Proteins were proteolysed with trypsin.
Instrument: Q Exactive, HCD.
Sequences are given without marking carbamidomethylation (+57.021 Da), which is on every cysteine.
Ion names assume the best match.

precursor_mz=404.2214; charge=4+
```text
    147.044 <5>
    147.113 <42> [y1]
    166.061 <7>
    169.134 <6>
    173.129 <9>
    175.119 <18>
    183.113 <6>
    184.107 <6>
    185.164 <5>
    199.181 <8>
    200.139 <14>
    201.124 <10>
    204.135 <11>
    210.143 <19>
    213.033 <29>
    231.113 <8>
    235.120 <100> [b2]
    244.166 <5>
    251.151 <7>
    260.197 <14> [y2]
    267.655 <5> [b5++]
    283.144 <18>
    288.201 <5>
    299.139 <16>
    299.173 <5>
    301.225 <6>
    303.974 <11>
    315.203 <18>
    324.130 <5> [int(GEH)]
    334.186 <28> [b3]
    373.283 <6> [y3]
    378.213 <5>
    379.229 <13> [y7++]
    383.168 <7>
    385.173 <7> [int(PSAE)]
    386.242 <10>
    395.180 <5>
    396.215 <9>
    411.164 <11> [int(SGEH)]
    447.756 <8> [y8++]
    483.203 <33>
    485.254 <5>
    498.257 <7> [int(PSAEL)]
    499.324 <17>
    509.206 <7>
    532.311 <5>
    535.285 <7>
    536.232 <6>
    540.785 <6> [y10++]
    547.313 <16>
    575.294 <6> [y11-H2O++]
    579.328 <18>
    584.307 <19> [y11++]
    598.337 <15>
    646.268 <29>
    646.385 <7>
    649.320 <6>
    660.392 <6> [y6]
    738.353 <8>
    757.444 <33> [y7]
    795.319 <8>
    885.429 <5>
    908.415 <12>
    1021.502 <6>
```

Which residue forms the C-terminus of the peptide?
That is lysine (K).

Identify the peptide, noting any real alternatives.
PHVLSGEHPSAELIK
Match confidence: 99%

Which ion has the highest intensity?
That's b2 at m/z 235.120, in other words the first 2 residues (PH), charge 1+.

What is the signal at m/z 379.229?
That's y7++ at m/z 379.229, in other words the last 7 residues (PSAELIK), charge 2+.

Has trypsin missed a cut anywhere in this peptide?
Count: 0.